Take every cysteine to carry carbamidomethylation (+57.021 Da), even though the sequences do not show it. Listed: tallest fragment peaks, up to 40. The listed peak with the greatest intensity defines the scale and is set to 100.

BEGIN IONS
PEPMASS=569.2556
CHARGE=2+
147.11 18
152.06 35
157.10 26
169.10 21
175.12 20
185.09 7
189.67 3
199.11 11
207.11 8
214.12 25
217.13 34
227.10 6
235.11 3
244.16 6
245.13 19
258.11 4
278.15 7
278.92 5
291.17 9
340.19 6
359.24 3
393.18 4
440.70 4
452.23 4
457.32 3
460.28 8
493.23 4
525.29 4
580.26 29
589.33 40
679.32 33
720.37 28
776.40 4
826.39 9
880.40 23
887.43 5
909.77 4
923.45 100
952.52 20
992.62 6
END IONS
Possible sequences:
1. AGECMETALR, 99%
Theoretical neutral mass: 1136.4954 Da; Explained intensity: 21%; Protein: Uridine kinase (CELE_F19B6.1, H2L2A8); Residues: 427-436; Organism: Caenorhabditis elegans
Marked peaks: y1 175.12, b3 258.11, y3 359.24, y7^2+ 440.70, y4 460.28, y5 589.33, y6 720.37, y7 880.40

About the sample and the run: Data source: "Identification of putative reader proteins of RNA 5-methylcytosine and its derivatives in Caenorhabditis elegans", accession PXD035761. Origin (species): Caenorhabditis elegans. Recorded for this sample: material: whole worm lysate, RNA bait pulldown; time: gravid adult; medium: NGM plates with E. coli HB101. Enzyme: trypsin. The instrument used was Q Exactive. The software merged each recognised isotope cluster into one peak at charge 1.